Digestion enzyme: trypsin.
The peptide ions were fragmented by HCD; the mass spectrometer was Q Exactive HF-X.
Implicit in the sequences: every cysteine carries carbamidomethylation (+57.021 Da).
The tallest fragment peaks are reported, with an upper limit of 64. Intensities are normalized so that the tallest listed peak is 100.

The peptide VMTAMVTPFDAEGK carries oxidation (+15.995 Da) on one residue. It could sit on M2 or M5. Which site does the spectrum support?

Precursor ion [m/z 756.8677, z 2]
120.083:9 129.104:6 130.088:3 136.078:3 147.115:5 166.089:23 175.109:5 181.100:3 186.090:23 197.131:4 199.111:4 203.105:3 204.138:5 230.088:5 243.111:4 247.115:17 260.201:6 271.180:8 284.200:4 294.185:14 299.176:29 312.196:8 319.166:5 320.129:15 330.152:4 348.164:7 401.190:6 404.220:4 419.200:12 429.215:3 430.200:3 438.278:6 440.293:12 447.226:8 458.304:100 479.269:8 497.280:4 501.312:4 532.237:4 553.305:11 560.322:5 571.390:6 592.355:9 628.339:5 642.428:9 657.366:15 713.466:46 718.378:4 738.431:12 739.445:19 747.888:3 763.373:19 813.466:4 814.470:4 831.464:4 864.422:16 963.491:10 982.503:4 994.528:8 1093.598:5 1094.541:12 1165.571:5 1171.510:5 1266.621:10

The residue carrying it is M2: VM(ox)TAMVTPFDAEGK. The evidence from b2 at 247.115, b4 at 419.200 and y10 at 1094.541 fits M2 and not M5.

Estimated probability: 99%
Ion assignments: immonium F 120.08, y1-H2O 129.10, y1-NH3 130.09, y1 147.12, y2 204.14, b2 247.12, b3-H2O 330.15, b3 348.16, b4-H2O 401.19, y4 404.22, b4 419.20, b5-H2O 532.24, y7 763.37, y8 864.42, y9 963.49, y10 1094.54, y11 1165.57, y12 1266.62
Probably co-isolated: DGFVVYIGRPTCK [z=2] - b3 320.13, y6 718.38, y7 831.46, y8 994.53, y9 1093.60